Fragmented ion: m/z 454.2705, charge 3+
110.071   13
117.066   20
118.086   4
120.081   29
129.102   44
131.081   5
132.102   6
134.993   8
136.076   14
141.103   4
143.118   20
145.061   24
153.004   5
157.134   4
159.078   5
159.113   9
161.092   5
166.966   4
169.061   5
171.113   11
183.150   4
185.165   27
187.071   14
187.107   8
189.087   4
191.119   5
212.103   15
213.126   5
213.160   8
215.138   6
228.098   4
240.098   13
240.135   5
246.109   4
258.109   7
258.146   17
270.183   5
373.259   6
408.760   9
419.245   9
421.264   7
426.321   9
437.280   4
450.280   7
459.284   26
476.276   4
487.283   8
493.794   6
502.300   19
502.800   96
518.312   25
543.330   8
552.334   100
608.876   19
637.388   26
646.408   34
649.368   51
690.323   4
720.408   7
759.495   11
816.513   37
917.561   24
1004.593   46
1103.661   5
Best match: SGLVSTGLKVRIM (0.99)
Modified residues: none; Theoretical neutral mass: 1359.7908 Da; Intensity explained: 67%; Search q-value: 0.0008
Peak annotations: 117.066 -> a2+, 131.081 -> internal TG-CO, 143.118 -> internal GL-CO, 145.061 -> b2+, 159.078 -> internal TG, 159.113 -> internal VS-CO, 161.092 -> internal ST-CO, 171.113 -> internal GL, 185.165 -> internal LV-CO, 187.107 -> internal VS, 189.087 -> internal ST, 213.160 -> internal LV, 228.098 -> internal STG-H2O, 240.135 -> b3-H2O+, 246.109 -> internal STG, 258.146 -> b3+, 270.183 -> internal GLV, 408.760 -> y7++, 419.245 -> y3+, 450.280 -> y8-H2O++, 459.284 -> y8++, 493.794 -> y9-H2O++, 502.800 -> y9++, 518.312 -> y4+, 543.330 -> y10-H2O++, 552.334 -> y10++, 608.876 -> y11++, 637.388 -> y12++, 646.408 -> y5+, 759.495 -> y6+, 816.513 -> y7+, 917.561 -> y8+, 1004.593 -> y9+, 1103.661 -> y10+

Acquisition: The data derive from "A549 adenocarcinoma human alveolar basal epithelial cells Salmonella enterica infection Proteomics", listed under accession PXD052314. The study covers Escherichia coli and Homo sapiens. The peptides under study were measured in the absence of a protease digestion step. MS2 spectra: HCD, acquired on Orbitrap Exploris 480.